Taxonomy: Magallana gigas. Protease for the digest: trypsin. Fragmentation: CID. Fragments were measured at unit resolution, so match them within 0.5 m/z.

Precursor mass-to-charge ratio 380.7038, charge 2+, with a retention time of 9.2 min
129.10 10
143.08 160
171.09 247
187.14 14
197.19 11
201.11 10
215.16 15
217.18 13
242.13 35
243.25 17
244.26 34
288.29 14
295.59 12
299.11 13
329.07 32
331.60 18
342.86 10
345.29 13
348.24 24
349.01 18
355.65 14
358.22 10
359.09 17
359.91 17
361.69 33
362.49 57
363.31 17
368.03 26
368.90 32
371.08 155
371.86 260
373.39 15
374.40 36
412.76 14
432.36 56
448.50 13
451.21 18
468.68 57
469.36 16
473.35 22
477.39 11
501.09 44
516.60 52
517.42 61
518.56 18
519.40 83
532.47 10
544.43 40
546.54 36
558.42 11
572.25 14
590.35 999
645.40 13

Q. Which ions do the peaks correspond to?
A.
m/z 244.26: y2 +PK
m/z 432.36: y4 +GM
m/z 519.40: y5 +S
m/z 590.35: y6 +A
m/z 171.09: b2 +AV
m/z 242.13: b3 +A
m/z 329.07: b4 +S
m/z 517.42: b6 +GM
m/z 143.08: a2
m/z 371.86: p-H2O(2+)
m/z 518.56: b6 13C

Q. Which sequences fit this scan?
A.
1) AVASGMPK (prob. 99%)

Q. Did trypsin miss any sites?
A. The peptide contains none.

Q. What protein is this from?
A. methylmalonyl-CoA mutase (A0A8W8MDF6), residues 453 to 460 (other genes whose proteins hold it: 2).

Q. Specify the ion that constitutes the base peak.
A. m/z 590.35 is y6: the last 6 residues (ASGMPK), charge 1+.